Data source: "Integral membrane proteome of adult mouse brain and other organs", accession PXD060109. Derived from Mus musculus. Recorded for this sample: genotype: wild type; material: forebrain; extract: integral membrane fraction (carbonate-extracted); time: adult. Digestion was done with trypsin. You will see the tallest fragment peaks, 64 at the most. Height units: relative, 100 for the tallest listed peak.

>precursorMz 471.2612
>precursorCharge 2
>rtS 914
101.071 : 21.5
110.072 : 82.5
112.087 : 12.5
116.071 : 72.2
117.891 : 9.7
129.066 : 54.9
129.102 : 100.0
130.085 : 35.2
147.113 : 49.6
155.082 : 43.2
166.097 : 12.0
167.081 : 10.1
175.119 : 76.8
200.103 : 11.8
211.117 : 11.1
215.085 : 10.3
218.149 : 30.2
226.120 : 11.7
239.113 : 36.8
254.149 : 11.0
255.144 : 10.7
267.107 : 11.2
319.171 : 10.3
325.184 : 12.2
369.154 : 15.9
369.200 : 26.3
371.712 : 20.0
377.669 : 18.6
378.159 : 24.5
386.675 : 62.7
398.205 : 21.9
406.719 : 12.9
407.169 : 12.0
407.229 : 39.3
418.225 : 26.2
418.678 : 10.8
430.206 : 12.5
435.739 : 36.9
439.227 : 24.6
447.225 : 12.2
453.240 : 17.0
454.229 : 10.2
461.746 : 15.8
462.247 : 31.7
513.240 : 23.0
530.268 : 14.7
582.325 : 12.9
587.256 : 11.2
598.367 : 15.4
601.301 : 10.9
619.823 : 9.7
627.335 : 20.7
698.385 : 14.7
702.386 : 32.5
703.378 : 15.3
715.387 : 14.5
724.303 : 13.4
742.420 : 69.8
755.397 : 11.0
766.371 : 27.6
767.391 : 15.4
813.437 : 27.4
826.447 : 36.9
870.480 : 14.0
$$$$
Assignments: a2 at 101.071, Imm-R-NH3 at 112.087, y1 at 116.071, b2 at 129.066, b3 at 200.103, b4-H2O at 239.113, y7²⁺ at 371.712, y8²⁺ at 407.229, y9²⁺ at 435.739, y5 at 598.367, b7 at 601.301, y7 at 742.420, b9 at 826.447, y9 at 870.480
Plausible peptides:
1. AGAGSTRPKP (98%)
Bond coverage: 6 of 9
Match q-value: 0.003
Protein: PH and SEC7 domain-containing protein 1 (Psd, Q5DTT2)
Taxon: Mus musculus
Stretches of unproven order: G4-S5, T6-R7, P8-K9